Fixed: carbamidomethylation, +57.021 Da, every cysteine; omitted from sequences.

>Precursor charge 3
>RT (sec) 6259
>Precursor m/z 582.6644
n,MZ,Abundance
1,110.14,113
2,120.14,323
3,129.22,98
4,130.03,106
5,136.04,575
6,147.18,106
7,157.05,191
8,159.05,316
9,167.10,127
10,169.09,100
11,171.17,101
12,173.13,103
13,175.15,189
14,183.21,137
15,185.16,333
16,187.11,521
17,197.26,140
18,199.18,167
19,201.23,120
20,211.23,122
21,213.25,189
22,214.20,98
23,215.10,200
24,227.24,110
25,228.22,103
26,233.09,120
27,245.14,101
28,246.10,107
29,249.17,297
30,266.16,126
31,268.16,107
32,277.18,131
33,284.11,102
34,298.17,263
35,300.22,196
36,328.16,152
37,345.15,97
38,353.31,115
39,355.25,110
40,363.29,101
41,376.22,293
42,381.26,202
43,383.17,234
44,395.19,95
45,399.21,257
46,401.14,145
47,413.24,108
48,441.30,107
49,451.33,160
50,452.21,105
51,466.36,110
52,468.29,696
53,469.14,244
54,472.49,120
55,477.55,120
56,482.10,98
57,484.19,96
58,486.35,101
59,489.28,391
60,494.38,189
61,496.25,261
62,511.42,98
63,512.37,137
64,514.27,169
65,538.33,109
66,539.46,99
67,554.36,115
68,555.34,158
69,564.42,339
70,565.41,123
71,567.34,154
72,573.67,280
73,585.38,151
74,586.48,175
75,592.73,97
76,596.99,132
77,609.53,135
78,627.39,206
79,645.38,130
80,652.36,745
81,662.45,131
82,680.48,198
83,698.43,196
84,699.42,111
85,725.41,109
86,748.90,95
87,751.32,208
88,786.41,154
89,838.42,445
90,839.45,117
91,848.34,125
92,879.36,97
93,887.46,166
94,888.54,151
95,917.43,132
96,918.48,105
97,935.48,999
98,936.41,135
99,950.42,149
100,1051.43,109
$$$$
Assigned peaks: y8 at 935.48; y5 at 652.36; y8²⁺ at 468.29; imm Y at 136.04; b2 at 187.11; y7 at 838.42; y4 at 489.28; a2 at 159.05; y3 at 376.22; b5-H2O at 496.25; b4-H2O at 383.17; b6 at 627.39; b7 at 698.43; b3 at 300.22; y1 at 175.15; b5 at 514.27; b15²⁺ at 786.41; b4 at 401.14; y8 13C at 936.41; y7 13C at 839.45; b7 13C at 699.42; b2-H2O at 169.09
Possible identities:
#1 DALTLLAIPSVYLSNR | 0.50
#2 DALTILAIPSVYLSNR | 0.50

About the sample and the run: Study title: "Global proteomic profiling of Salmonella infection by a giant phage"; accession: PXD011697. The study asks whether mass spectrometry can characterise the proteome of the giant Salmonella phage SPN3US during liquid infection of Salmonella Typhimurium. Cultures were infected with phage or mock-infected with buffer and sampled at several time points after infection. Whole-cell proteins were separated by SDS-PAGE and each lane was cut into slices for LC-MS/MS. Sample conditions: organism: Salmonella enterica serovar Typhimurium; material: cells; medium: M9CA medium with glucose. Peptides were produced with trypsin as the protease. Acquired on Orbitrap Fusion Lumos. Low-resolution MS/MS; allow 0.5 m/z on fragment masses.